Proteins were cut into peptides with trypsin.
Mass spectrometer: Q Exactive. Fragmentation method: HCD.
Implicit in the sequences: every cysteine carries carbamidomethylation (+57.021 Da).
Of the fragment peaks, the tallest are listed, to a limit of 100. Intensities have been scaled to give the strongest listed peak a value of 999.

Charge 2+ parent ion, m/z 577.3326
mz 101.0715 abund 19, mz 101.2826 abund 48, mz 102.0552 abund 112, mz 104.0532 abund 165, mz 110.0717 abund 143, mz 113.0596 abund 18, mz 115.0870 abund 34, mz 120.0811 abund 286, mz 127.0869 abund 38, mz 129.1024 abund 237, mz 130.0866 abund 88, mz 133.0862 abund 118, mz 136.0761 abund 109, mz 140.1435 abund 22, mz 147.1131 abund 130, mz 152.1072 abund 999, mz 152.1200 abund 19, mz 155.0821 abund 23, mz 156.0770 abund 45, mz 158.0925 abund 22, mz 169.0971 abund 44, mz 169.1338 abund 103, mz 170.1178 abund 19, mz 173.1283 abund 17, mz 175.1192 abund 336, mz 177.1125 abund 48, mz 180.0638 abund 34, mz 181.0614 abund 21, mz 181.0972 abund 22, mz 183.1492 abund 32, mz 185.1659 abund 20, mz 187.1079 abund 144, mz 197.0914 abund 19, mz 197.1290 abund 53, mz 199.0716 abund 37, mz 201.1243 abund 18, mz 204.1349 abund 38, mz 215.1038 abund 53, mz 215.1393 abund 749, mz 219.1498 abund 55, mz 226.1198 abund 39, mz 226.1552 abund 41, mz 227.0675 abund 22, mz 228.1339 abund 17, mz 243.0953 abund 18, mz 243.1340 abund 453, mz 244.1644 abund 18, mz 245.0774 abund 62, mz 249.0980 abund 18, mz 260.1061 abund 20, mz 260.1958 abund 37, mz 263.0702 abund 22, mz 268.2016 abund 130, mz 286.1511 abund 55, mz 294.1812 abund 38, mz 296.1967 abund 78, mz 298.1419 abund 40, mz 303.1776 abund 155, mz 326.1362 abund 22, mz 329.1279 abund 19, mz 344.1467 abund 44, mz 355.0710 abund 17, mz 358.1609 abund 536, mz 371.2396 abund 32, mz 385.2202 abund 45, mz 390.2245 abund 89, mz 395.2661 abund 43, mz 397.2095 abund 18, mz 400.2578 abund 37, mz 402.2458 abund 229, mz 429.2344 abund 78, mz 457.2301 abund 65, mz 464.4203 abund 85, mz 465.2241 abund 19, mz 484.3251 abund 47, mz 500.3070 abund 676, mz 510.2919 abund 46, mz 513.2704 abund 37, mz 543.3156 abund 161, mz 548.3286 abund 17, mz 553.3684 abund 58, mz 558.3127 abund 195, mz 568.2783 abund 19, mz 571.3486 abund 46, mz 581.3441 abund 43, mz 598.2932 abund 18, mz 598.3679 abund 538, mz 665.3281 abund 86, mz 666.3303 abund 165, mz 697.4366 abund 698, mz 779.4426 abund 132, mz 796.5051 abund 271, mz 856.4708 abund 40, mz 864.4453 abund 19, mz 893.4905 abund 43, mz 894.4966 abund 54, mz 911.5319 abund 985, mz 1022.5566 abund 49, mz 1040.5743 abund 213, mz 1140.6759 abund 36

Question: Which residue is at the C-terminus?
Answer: That is arginine (R).

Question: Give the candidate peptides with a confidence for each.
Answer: LEDVVK[+68.0262]VQR
Chance of being right: 99%
Could also be: nothing close

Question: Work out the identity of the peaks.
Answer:
175.12,y1 +R
303.18,y2 +Q
402.25,y3 +V
598.37,y4 +K[+68.0262]
697.44,y5 +V
796.51,y6 +V
911.53,y7 +D
1040.57,y8 +E
243.13,b2 +LE
358.16,b3 +D
457.23,b4 +V
158.09,y1-17
286.15,y2-17
385.22,y3-17
581.34,y4-17
1022.56,y8-18
215.14,a2
429.23,a4
187.11,int. DV-28
215.10,int. DV
227.07,int. ED-18
228.13,int. VQ
245.08,int. ED
268.20,int. VK[+68.0262]-28
296.20,int. VK[+68.0262]
326.14,int. EDV-18
344.15,int. EDV
395.27,int. VVK[+68.0262]
510.29,int. DVVK[+68.0262]
101.07,Imm-Q
102.06,Imm-E

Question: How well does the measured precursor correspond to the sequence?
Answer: m/z (calc) = 577.3324; error = +0.3 ppm.

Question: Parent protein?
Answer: Acetolactate synthase isozyme 1 small subunit (ilvN, P0ADG0), residues 72 to 80.

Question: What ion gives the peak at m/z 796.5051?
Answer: The ion y6 accounts for m/z 796.5051: the last 6 residues (VVKVQR), charge 1+.